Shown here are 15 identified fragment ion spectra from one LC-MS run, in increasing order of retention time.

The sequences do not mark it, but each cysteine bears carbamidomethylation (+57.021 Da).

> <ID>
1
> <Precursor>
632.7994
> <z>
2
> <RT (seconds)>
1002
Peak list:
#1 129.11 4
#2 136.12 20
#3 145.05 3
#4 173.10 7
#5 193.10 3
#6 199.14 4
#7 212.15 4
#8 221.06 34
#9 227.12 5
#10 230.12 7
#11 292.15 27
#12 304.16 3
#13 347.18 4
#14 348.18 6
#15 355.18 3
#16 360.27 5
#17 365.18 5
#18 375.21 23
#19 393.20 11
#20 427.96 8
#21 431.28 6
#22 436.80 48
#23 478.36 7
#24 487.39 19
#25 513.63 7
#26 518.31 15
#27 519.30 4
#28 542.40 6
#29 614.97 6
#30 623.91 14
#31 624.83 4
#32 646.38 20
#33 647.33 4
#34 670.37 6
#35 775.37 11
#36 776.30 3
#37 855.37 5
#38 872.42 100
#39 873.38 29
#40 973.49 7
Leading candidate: YGATPEQSAANR
Confidence: 0.99
Could also be: nothing close
PTMs: none | Molecular formula: C52H81N17O20 | Error: -0.1 ppm | Residues whose order the peaks leave open: Y1-G2, A10-R12
Peaks accounted for: {"360.27": "y3 +ANR", "431.28": "y4 +A", "518.31": "y5 +S", "646.38": "y6 +Q", "775.37": "y7 +E", "872.42": "y8 +P", "436.80": "y8²⁺", "973.49": "y9 +T", "487.39": "y9²⁺", "221.06": "b2 +YG", "292.15": "b3 +A", "393.20": "b4 +T", "855.37": "y8-NH3", "375.21": "b4-H2O", "193.10": "a2", "365.18": "a4", "623.91": "precursor-H2O²⁺", "519.30": "y5 M+1", "647.33": "y6 M+1", "776.30": "y7 M+1", "873.38": "y8 M+1"}

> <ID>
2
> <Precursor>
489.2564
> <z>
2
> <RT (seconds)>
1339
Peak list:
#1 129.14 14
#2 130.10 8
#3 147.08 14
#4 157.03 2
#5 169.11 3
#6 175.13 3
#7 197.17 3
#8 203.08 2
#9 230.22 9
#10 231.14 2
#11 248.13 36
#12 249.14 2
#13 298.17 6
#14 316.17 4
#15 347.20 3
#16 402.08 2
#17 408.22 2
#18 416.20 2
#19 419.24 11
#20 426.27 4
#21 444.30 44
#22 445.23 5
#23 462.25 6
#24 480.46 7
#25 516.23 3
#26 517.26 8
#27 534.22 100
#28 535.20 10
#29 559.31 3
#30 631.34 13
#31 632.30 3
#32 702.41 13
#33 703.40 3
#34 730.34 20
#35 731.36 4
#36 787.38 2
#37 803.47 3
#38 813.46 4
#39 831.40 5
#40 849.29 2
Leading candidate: RFDDPVTK
Confidence: 0.99
Could also be: nothing close
PTMs: none | Molecular formula: C43H68N12O14 | Error: +0.5 ppm | Residues whose order the peaks leave open: R1-D3
Peaks accounted for: {"147.08": "y1 +K", "248.13": "y2 +T", "347.20": "y3 +V", "444.30": "y4 +P", "559.31": "y5 +D", "419.24": "b3 +RFD", "534.22": "b4 +D", "631.34": "b5 +P", "316.17": "b5²⁺", "730.34": "b6 +V", "831.40": "b7 +T", "416.20": "b7²⁺", "230.22": "y2-H2O", "426.27": "y4-H2O", "402.08": "b3-NH3", "516.23": "b4-H2O", "517.26": "b4-NH3", "813.46": "b7-H2O", "702.41": "a6", "129.14": "a1 or y1-H2O", "445.23": "y4 M+1", "535.20": "b4 M+1", "632.30": "b5 M+1", "731.36": "b6 M+1"}

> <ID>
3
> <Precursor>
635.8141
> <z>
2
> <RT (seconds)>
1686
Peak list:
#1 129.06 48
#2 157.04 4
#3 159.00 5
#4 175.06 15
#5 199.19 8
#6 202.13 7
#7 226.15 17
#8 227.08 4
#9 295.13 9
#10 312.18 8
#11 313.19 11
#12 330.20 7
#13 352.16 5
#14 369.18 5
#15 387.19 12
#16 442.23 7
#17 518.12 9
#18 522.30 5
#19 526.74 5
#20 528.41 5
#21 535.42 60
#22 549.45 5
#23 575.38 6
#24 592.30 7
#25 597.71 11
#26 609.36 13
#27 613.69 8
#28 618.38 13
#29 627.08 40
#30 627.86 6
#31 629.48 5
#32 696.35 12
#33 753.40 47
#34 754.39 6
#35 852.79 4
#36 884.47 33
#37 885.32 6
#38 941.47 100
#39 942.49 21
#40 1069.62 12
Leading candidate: SNKGMGSSFTVR
Confidence: 0.99
Could also be: nothing close
PTMs: none | Molecular formula: C52H87N17O18S | Error: +0.1 ppm | From protein: Large ribosomal subunit protein bL19 (rplS, A0A147J6A2) | Residues whose order the peaks leave open: S1-N2, F9-V11
Peaks accounted for: {"175.06": "y1 +R", "522.30": "y4 +FTV", "609.36": "y5 +S", "696.35": "y6 +S", "753.40": "y7 +G", "884.47": "y8 +M", "941.47": "y9 +G", "1069.62": "y10 +K", "535.42": "y10²⁺", "202.13": "b2 +SN", "330.20": "b3 +K", "387.19": "b4 +G", "518.12": "b5 +M", "575.38": "b6 +G", "157.04": "y1-H2O", "312.18": "b3-H2O", "313.19": "b3-NH3", "369.18": "b4-H2O", "627.08": "precursor-H2O²⁺", "754.39": "y7 M+1", "885.32": "y8 M+1", "942.49": "y9 M+1"}

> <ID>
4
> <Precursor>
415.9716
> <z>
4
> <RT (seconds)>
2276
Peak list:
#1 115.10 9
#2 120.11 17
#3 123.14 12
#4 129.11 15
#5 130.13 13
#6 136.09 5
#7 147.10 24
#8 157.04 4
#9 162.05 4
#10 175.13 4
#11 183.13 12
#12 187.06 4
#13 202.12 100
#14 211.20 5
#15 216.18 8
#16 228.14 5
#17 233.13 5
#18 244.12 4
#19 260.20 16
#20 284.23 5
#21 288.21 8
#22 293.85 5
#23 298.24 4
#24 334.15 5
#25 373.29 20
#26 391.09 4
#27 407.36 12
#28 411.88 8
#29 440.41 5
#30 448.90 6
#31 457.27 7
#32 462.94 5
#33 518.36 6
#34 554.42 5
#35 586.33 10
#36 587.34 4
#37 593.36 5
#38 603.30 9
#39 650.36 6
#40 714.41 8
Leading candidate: GQRDEKPLSGGEFLK
Confidence: 0.99
Could also be: nothing close
PTMs: none | Molecular formula: C72H117N21O24 | Error: -0.4 ppm | From protein: Cysteine desulfurase (sufC, A0A147IWG6) | Residues whose order the peaks leave open: G1-D4, P7-L8, G11-E12
Peaks accounted for: {"147.10": "y1 +K", "260.20": "y2 +L", "407.36": "y3 +F", "593.36": "y5 +GE", "650.36": "y6 +G", "603.30": "y11²⁺", "457.27": "b4", "586.33": "b5 +E", "293.85": "b5²⁺", "714.41": "b6 +K", "462.94": "b8²⁺ +PL", "129.11": "y1-H2O", "518.36": "y4-H2O", "411.88": "precursor-H2O⁴⁺", "120.11": "imm. F", "587.34": "b5 M+1"}

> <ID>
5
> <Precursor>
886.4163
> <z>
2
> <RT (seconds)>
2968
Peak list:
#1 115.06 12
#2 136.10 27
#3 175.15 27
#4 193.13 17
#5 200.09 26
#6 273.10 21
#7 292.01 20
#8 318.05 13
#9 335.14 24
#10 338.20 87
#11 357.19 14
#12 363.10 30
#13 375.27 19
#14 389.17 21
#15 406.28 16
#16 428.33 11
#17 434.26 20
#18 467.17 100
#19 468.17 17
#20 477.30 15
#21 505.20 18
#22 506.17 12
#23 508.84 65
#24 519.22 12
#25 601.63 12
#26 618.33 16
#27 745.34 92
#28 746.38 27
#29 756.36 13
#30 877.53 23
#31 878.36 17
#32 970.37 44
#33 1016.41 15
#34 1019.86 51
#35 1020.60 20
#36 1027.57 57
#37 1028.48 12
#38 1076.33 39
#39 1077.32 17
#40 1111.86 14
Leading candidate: SGQIAALDRDYDEYR
Confidence: 0.90
Could also be: nothing close
PTMs: none | Molecular formula: C75H114N22O28 | Error: +0.4 ppm | Residues whose order the peaks leave open: S1-Q3, I4-D8, R9-D10, Y11-D12
Peaks accounted for: {"175.15": "y1 +R", "338.20": "y2 +Y", "467.17": "y3 +E", "745.34": "y5 +YD", "1016.41": "y7 +RD", "508.84": "y7²⁺", "273.10": "b3 +SGQ", "756.36": "b8", "1027.57": "b10 +RD", "877.53": "precursor-H2O²⁺", "136.10": "imm. Y", "468.17": "y3 M+1", "746.38": "y5 M+1", "1028.48": "b10 M+1"}

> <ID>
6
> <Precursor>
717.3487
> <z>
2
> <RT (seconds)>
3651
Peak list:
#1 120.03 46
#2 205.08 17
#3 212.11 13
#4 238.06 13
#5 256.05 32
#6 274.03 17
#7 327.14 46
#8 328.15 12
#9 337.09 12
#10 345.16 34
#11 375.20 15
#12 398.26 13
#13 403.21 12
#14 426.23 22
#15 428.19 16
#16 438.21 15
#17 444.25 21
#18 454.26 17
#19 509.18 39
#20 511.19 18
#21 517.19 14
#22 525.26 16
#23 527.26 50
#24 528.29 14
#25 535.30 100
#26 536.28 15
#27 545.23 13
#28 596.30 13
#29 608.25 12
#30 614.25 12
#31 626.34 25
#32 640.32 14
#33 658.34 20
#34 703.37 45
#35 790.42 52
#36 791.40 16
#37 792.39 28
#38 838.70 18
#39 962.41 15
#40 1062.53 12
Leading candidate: DGTAVTVSPAPTGFGG
Confidence: 0.99
Could also be: nothing close
PTMs: none | Molecular formula: C62H96N16O23 | Error: -0.4 ppm | Residues whose order the peaks leave open: D1-T3, P9-A10, G13-G16
Peaks accounted for: {"337.09": "y4", "438.21": "y5 +T", "535.30": "y6 +P", "703.37": "y8 +PA", "790.42": "y9 +S", "274.03": "b3 +DGT", "345.16": "b4 +A", "444.25": "b5 +V", "545.23": "b6 +T", "256.05": "b3-H2O", "327.14": "b4-H2O", "426.23": "b5-H2O", "527.26": "b6-H2O", "626.34": "b7-H2O", "517.19": "a6 or y6-H2O", "120.03": "imm. F", "528.29": "b6-H2O M+1", "536.28": "y6 M+1", "791.40": "y9 M+1"}

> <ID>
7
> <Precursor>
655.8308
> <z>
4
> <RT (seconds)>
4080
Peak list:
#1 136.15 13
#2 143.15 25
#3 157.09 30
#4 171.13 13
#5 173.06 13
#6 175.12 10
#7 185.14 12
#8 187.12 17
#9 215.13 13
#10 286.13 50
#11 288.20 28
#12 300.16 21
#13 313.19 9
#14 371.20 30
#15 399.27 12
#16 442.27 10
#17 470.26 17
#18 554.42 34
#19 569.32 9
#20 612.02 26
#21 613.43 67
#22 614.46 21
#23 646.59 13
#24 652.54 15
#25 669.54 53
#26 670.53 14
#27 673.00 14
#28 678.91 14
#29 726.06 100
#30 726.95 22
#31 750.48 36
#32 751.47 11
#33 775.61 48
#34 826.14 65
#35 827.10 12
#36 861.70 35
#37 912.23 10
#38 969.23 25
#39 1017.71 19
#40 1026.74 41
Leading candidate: VGEIAVDGGTATVIDDYGHHPVEIR
Confidence: 0.99
Could also be: nothing close
PTMs: none | Molecular formula: C114H178N32O39 | Error: +0.5 ppm | From protein: UDP-N-acetylmuramate--L-alanine ligase (murC, A0ABU5LRW0) | Residues whose order the peaks leave open: V1-G2, Y17-H19, P21-E23
Peaks accounted for: {"175.12": "y1 +R", "288.20": "y2 +I", "613.43": "y5 +PVE", "750.48": "y6 +H", "554.42": "y9²⁺ +YGH", "612.02": "y10²⁺ +D", "669.54": "y11²⁺ +D", "726.06": "y12²⁺ +I", "775.61": "y13²⁺ +V", "826.14": "y14²⁺ +T", "861.70": "y15²⁺ +A", "912.23": "y16²⁺ +T", "969.23": "y18²⁺ +GG", "646.59": "y18³⁺", "1026.74": "y19²⁺ +D", "157.09": "b2 +VG", "286.13": "b3 +E", "399.27": "b4 +I", "470.26": "b5 +A", "569.32": "b6 +V", "1017.71": "y19-H2O²⁺", "442.27": "a5", "371.20": "a4 or b8²⁺", "136.15": "imm. Y", "614.46": "y5 M+1", "751.47": "y6 M+1"}

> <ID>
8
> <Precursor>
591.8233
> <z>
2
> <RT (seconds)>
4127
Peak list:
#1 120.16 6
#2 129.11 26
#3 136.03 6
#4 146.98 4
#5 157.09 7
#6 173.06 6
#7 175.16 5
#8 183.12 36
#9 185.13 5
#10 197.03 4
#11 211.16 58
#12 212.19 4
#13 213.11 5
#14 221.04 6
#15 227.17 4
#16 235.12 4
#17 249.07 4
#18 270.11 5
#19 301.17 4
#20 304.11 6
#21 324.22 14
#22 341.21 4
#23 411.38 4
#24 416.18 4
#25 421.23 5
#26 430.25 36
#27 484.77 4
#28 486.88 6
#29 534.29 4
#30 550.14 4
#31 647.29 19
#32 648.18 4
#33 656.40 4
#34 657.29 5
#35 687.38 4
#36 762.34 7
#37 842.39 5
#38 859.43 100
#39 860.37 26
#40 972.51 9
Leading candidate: LPIPDLTEER
Confidence: 0.99
Could also be: nothing close
PTMs: none | Molecular formula: C52H87N13O18 | Error: +2.4 ppm | Residues whose order the peaks leave open: L1-P2, T7-E8
Peaks accounted for: {"175.16": "y1 +R", "304.11": "y2 +E", "534.29": "y4 +TE", "647.29": "y5 +L", "762.34": "y6 +D", "859.43": "y7 +P", "430.25": "y7²⁺", "972.51": "y8 +I", "486.88": "y8²⁺", "211.16": "b2 +LP", "324.22": "b3 +I", "157.09": "y1-H2O", "416.18": "y3-NH3", "842.39": "y7-NH3", "183.12": "a2", "648.18": "y5 M+1", "860.37": "y7 M+1"}

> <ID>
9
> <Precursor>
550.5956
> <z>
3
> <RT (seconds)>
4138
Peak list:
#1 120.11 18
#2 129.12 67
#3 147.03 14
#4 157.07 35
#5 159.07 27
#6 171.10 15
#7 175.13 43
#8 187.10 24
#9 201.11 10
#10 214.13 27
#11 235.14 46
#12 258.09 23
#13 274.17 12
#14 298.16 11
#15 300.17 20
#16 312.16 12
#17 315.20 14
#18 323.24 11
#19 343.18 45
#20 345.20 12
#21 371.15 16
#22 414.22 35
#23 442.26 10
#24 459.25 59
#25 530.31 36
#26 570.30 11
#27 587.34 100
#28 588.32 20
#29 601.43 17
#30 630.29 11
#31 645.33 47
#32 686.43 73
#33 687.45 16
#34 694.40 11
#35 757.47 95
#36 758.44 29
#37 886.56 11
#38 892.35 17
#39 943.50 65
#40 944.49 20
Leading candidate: DFWKAEDIDAFHR
Confidence: 0.99
Could also be: nothing close
PTMs: none | Molecular formula: C76H104N20O22 | Error: +0.9 ppm | Residues whose order the peaks leave open: D1-F2, K4-D7
Peaks accounted for: {"175.13": "y1 +R", "312.16": "y2 +H", "459.25": "y3 +F", "530.31": "y4 +A", "645.33": "y5 +D", "323.24": "y5²⁺", "601.43": "y10²⁺", "694.40": "y11²⁺ +W", "892.35": "b7", "442.26": "y3-NH3", "630.29": "b5-H2O", "587.34": "b10-H2O²⁺", "235.14": "a2", "157.07": "y1-H2O or y2²⁺", "120.11": "imm. F", "159.07": "imm. W"}

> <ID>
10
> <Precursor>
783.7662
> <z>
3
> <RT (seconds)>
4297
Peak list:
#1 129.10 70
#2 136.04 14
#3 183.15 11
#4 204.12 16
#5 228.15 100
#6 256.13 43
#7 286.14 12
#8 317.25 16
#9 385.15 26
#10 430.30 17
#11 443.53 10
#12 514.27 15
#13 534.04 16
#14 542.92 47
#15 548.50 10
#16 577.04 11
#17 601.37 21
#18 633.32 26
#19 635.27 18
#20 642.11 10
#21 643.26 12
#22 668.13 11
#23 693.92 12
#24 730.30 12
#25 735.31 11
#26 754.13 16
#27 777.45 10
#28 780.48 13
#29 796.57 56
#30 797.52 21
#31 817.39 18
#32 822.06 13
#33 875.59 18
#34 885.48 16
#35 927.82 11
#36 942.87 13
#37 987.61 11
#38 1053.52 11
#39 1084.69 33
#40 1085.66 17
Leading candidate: LGDLSRKDPIGLPGLSEPETVR
Confidence: 0.90
Could also be: nothing close
PTMs: none | Molecular formula: C102H173N29O34 | Error: +2.9 ppm | Residues whose order the peaks leave open: L1-D3, L4-D8, P9-I10, G14-L15, P18-R22
Peaks accounted for: {"601.37": "y5", "730.30": "y6 +E", "817.39": "y7 +S", "987.61": "y9 +GL", "1084.69": "y10 +P", "542.92": "y10²⁺", "286.14": "b3 +LGD", "885.48": "b8", "443.53": "b8²⁺", "548.50": "b10²⁺ +PI", "577.04": "b11²⁺ +G", "385.15": "b11³⁺", "633.32": "b12²⁺ +L", "256.13": "y2-H2O", "1085.66": "y10 M+1"}

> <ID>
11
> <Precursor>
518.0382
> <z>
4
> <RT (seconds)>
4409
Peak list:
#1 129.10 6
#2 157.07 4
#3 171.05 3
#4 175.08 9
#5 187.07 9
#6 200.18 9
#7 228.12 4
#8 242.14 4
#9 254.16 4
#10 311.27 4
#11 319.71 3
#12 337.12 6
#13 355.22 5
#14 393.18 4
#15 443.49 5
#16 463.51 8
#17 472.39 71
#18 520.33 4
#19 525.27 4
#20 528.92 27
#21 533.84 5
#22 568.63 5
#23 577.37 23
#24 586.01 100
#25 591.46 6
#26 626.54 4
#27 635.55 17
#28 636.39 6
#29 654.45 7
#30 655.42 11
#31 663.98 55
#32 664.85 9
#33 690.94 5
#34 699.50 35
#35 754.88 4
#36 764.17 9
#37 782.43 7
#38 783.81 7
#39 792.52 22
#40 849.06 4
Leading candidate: LGTTLGEAGVNIGTFHLGRR
Confidence: 0.99
Could also be: nothing close
PTMs: none | Molecular formula: C90H149N29O27 | Error: +2.9 ppm | Residues whose order the peaks leave open: L1-G2, N11-I12, G13-T14, H16-R19
Peaks accounted for: {"175.08": "y1 +R", "319.71": "y5²⁺", "393.18": "y6²⁺ +F", "472.39": "y8²⁺ +GT", "586.01": "y10²⁺ +NI", "635.55": "y11²⁺ +V", "663.98": "y12²⁺ +G", "699.50": "y13²⁺ +A", "764.17": "y14²⁺ +E", "792.52": "y15²⁺ +G", "849.06": "y16²⁺ +L", "171.05": "b2 +LG", "187.07": "b4²⁺ +TT", "254.16": "b3-H2O", "355.22": "b4-H2O", "525.27": "b6-H2O", "654.45": "b7-H2O", "782.43": "b9-H2O", "528.92": "y9²⁺ or y15³⁺"}

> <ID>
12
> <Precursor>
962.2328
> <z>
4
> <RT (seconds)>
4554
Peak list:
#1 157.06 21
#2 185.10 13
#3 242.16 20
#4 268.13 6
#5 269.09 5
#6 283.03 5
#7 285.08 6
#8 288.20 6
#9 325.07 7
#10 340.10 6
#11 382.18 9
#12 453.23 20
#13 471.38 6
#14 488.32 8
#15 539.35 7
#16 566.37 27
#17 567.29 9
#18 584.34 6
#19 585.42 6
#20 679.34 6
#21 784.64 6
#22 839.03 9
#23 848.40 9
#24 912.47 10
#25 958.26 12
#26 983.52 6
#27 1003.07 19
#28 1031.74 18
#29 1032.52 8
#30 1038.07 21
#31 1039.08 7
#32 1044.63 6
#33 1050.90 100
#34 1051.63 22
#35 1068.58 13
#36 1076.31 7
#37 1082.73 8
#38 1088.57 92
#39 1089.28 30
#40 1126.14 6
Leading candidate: ALGAGTIIGSGTVSNRDSDGGPGKPVAEGGVGYSCLAELR
Confidence: 0.90
Could also be: nothing close
PTMs: only the fixed ones | Molecular formula: C161H265N49O58S | Error: +0.2 ppm | Residues whose order the peaks leave open: A1-L2, A4-T6, S10-V31, G32-Y33, S34-L36, A37-E38, L39-R40
Peaks accounted for: {"288.20": "y2 +LR", "488.32": "y4 +AE", "848.40": "y7 +SCL", "1068.58": "y9 +GY", "1031.74": "y31³⁺", "1050.90": "y32³⁺ +G", "1088.57": "y33³⁺ +I", "1126.14": "y34³⁺ +I", "185.10": "b2 +AL", "242.16": "b3 +G", "453.23": "b6-H2O", "566.37": "b7-H2O", "679.34": "b8-H2O", "567.29": "b7-H2O M+1"}

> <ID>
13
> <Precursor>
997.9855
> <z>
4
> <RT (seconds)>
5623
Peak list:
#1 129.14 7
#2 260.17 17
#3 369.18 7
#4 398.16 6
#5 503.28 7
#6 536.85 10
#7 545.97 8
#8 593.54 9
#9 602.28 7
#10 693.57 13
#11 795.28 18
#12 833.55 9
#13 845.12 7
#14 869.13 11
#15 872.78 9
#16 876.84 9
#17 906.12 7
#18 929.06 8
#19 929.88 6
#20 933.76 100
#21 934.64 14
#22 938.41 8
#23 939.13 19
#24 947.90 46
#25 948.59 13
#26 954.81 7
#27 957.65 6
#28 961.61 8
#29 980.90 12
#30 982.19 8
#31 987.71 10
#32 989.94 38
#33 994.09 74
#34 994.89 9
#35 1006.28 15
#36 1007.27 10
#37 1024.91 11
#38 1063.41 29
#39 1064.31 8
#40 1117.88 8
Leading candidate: AMGHGDAYDATLAAFDKENPGAATIDRYEHLAIQDIK
Confidence: 0.90
Could also be: nothing close
PTMs: none | Molecular formula: C174H266N48O58S | Error: +1.7 ppm | From protein: Transaldolase (tal, A0A7Y7QSP0) | Residues whose order the peaks leave open: A1-D9, A10-T11, A14-E18, A22-D26, R27-I33, Q34-K37
Peaks accounted for: {"503.28": "y4", "693.57": "y11²⁺", "929.06": "y16²⁺", "957.65": "y17²⁺ +G", "1006.28": "y18²⁺ +P", "1063.41": "y19²⁺ +N", "906.12": "y24³⁺", "1024.91": "y28³⁺", "545.97": "b11²⁺", "602.28": "b12²⁺ +L", "989.94": "b19²⁺", "129.14": "y1-H2O", "980.90": "b19-H2O²⁺", "369.18": "a4", "260.17": "y2 or b3"}

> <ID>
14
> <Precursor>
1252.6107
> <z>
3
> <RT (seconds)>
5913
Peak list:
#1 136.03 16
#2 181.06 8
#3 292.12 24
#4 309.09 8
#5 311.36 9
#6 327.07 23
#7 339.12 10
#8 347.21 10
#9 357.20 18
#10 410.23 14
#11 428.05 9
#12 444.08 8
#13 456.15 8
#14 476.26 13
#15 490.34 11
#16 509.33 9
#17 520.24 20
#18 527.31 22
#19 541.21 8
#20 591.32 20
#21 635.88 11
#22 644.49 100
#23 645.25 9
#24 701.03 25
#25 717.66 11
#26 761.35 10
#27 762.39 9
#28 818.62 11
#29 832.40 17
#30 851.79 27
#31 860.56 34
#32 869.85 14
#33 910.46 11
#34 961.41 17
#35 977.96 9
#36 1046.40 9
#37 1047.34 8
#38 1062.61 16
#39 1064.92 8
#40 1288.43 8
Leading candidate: LGATFGSDSNASTTPTQTVYQLDLPGATEAGLDESLK
Confidence: 0.90
Could also be: nothing close
PTMs: none | Molecular formula: C161H255N41O62 | Error: +1.1 ppm | Residues whose order the peaks leave open: L1-F5, G6-T18, V19-Q21, L22-D23, P25-A27, G31-L32, S35-K37
Peaks accounted for: {"347.21": "y3 +SLK", "476.26": "y4 +E", "591.32": "y5 +D", "761.35": "y7 +GL", "832.40": "y8 +A", "961.41": "y9 +E", "1062.61": "y10 +T", "644.49": "y13²⁺ +PGA", "701.03": "y14²⁺ +L", "490.34": "b5", "869.85": "b18²⁺", "1064.92": "b21²⁺ +VYQ", "860.56": "b18-H2O²⁺", "136.03": "imm. Y"}

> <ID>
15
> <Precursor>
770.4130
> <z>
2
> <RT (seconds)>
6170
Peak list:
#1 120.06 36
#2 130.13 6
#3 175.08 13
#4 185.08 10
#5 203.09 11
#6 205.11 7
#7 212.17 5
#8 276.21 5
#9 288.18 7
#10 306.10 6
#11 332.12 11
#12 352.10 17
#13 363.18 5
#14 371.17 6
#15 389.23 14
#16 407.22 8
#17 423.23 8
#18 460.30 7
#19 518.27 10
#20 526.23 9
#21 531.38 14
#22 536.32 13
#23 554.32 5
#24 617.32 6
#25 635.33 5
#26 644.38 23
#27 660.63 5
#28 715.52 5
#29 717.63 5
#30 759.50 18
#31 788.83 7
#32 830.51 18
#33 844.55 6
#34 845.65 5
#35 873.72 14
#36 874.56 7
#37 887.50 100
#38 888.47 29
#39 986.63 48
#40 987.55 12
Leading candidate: TTFGFVGADLAALTR
Confidence: 0.99
Could also be: nothing close
PTMs: none | Molecular formula: C70H110N18O21 | Error: +1.4 ppm | Residues whose order the peaks leave open: F3-G4, A12-L13, T14-R15
Peaks accounted for: {"276.21": "y2 +TR", "460.30": "y4 +AL", "531.38": "y5 +A", "644.38": "y6 +L", "759.50": "y7 +D", "830.51": "y8 +A", "887.50": "y9 +G", "986.63": "y10 +V", "203.09": "b2 +TT", "407.22": "b4 +FG", "554.32": "b5 +F", "185.08": "b2-H2O", "332.12": "b3-H2O", "536.32": "b5-H2O", "635.33": "b6-H2O", "526.23": "a5", "175.08": "y1 or a2", "389.23": "y3 or b4-H2O", "120.06": "imm. F", "888.47": "y9 M+1", "987.55": "y10 M+1"}

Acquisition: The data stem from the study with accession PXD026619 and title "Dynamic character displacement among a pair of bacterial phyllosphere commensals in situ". The study's record names Rhizobium sp. Leaf68 and Sphingomonas sp. Leaf257. Cleavage enzyme: trypsin. These are HCD spectra acquired on Orbitrap Fusion. MS2 resolution: low (0.5 m/z tolerance).